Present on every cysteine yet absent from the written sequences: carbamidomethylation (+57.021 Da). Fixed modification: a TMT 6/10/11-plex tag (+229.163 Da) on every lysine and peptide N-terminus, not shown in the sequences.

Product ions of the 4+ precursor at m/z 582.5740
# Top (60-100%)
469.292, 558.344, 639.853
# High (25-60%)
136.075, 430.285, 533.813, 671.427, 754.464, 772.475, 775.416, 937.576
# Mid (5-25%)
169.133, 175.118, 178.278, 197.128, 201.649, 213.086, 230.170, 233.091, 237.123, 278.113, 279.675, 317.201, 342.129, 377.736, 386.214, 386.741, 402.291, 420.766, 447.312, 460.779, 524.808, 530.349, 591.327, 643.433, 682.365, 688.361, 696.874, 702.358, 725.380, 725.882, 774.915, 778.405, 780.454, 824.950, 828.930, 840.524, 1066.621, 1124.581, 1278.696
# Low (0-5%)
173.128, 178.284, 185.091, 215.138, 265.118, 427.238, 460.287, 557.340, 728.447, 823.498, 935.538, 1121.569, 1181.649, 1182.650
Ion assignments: 175.118 y1; 386.214 y3; 840.524 y5; 420.766 y5++; 937.576 y6; 469.292 y6++; 1066.621 y7; 533.813 y7++; 1181.649 y8; 591.327 y8++; 1278.696 y9; 639.853 y9++; 696.874 y10++; 778.405 y11++; 828.930 y12++; 317.201 b1; 430.285 b2; 558.344 b3; 671.427 b4; 772.475 b5; 935.538 b6; 823.498 y5-NH3; 460.779 y6-NH3++; 524.808 y7-H2O++; 688.361 y10-NH3++; 754.464 b5-H2O; 402.291 a2; 530.349 a3; 643.433 a4; 185.091 internal PD-CO; 197.128 internal IT-H2O; 213.086 internal PD; 215.138 internal IT; 237.123 internal TY-CO; 265.118 internal TY; 278.113 internal YN; 342.129 internal PDE; 136.075 imm. Y; 230.170 intact tag; 1182.650 y8 13C
Sequences that fit:
1. SIQITYNPDEPPKPNR: 0.99
Calculated monoisotopic mass: 2326.2687 Da
Mass error: -0.8 ppm
Matched intensity: 78%
Bonds covered: 13 of 15
Source protein: Fibrinogen gamma chain (FGG, A0A8P0TNR1)

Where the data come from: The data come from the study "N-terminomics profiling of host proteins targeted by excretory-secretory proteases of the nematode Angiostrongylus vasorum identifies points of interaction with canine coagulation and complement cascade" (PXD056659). Organisms in this study: Canis lupus familiaris and Angiostrongylus vasorum. Conditions of this sample: material: plasma (citrate); health: healthy; tmt channels: Angiostrongylus vasorum ESP-treated and PBS control, 5 dogs each; extract: post-polymer N-terminal peptides (TAILS). Proteolytic enzyme: trypsin. Mass spectrometer Orbitrap Fusion Lumos, fragmentation HCD.